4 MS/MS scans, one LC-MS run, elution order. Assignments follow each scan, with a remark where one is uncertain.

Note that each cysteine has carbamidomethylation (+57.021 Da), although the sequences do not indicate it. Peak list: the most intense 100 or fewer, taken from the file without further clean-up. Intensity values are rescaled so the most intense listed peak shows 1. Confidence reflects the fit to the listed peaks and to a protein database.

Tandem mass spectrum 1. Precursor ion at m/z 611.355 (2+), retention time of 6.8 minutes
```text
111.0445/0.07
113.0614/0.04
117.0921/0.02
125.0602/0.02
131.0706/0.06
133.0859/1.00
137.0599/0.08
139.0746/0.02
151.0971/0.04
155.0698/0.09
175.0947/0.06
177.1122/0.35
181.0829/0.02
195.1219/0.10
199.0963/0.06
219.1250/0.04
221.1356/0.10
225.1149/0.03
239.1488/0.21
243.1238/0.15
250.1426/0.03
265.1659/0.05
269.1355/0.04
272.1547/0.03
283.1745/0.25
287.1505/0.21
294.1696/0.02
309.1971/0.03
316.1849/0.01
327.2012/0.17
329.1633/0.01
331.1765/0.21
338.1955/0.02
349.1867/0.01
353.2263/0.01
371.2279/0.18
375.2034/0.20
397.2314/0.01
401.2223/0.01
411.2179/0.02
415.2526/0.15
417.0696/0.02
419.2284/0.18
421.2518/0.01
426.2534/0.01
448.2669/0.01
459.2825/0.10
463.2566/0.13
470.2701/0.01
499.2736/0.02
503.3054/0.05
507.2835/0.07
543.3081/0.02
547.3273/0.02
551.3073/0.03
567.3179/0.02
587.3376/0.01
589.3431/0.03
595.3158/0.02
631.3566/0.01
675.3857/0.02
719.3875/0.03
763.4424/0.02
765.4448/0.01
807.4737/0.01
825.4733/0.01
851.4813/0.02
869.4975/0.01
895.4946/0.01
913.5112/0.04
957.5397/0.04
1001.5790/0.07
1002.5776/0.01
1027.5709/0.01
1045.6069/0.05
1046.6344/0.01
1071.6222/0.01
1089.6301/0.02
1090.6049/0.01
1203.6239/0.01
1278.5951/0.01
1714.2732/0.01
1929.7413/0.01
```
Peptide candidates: no reliable match

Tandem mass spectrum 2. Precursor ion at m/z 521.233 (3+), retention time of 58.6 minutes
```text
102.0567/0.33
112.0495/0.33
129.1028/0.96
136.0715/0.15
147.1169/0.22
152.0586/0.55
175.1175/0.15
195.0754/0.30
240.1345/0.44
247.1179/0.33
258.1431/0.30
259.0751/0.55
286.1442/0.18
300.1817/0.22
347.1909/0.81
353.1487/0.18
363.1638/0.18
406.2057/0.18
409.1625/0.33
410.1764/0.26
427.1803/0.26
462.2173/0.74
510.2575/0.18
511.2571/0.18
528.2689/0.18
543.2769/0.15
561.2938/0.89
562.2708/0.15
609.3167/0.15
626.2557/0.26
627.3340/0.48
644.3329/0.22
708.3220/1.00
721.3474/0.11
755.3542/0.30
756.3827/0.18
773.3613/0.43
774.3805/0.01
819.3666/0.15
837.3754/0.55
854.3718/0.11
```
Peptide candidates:
1. KKS(ph)SDVEM(ox)VDAEK | 60%
2. KKSS(ph)DVEM(ox)VDAEK | 40%
Localization is not certain.
Explained peaks (first sequence): 102.06 -> Imm-E | 129.10 -> b2²⁺ | 147.12 -> y1 | 247.12 -> b4-H2O²⁺ | 258.14 -> y2-H2O | 286.14 -> VDA internal | 347.19 -> y3 | 363.16 -> b6²⁺ | 410.18 -> y7-H2O²⁺ | 462.22 -> y4 | 528.27 -> b5-H3PO4 | 543.28 -> y5-H2O | 561.29 -> y5 | 626.26 -> b5 | 627.33 -> b6-H3PO4 | 644.33 -> y6-CH4SO | 708.32 -> y6 | 756.38 -> b7-H3PO4 | 773.36 -> y7-CH4SO | 819.37 -> y7-H2O | 837.38 -> y7 | 854.37 -> b7

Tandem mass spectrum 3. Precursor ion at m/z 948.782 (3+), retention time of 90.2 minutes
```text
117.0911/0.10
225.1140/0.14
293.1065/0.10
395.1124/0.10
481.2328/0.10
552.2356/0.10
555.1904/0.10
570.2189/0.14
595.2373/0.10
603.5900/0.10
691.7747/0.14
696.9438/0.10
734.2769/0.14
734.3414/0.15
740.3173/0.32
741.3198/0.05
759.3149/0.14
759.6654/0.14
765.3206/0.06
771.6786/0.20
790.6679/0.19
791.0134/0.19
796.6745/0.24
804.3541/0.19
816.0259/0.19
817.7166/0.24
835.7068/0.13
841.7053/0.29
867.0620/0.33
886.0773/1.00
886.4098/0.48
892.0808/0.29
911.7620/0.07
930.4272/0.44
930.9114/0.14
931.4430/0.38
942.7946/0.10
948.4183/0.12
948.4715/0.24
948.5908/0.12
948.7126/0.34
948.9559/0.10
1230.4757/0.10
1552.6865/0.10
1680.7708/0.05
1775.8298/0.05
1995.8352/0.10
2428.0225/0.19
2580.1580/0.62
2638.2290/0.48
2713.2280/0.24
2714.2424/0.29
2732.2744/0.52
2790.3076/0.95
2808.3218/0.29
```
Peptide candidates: no confident match

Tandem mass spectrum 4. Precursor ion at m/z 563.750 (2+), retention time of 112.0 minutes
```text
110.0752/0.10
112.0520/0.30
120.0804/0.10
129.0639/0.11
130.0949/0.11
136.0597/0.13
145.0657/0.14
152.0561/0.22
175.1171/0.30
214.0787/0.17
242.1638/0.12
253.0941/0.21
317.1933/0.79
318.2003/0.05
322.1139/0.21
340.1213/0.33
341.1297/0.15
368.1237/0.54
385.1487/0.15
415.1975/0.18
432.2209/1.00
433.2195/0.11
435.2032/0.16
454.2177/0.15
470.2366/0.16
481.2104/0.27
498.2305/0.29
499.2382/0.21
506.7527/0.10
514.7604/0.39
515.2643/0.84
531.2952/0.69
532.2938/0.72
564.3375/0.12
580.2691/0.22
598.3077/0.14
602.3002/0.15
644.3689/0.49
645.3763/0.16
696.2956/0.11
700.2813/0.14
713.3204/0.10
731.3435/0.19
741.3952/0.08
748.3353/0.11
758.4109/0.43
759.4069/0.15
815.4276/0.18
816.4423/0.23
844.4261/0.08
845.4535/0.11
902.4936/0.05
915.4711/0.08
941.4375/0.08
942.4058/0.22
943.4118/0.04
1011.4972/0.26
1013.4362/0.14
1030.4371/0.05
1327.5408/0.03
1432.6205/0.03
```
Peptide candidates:
1. GS(ph)SGNLVDAAR | 65%
2. GSS(ph)GNLVDAAR | 35%
Localization is not certain.
Explained peaks (first sequence): 175.12 -> y1 | 214.08 -> b3-H3PO4 | 317.19 -> y3 | 318.20 -> y3+i | 385.15 -> b5-H3PO4 | 415.20 -> y4-NH3 | 432.22 -> y4 | 433.22 -> y4+i | 498.23 -> b6-H3PO4 | 514.76 -> precursor-H3PO4²⁺ | 531.30 -> y5 | 644.37 -> y6 | 645.38 -> y6+i | 741.40 -> y7-NH3 | 758.41 -> y7 | 759.41 -> y7+i | 815.43 -> y8 | 902.49 -> y9

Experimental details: This sample is of Arabidopsis thaliana origin. Enzymatic digestion was performed using trypsin. Note that the instrument was TripleTOF 5600.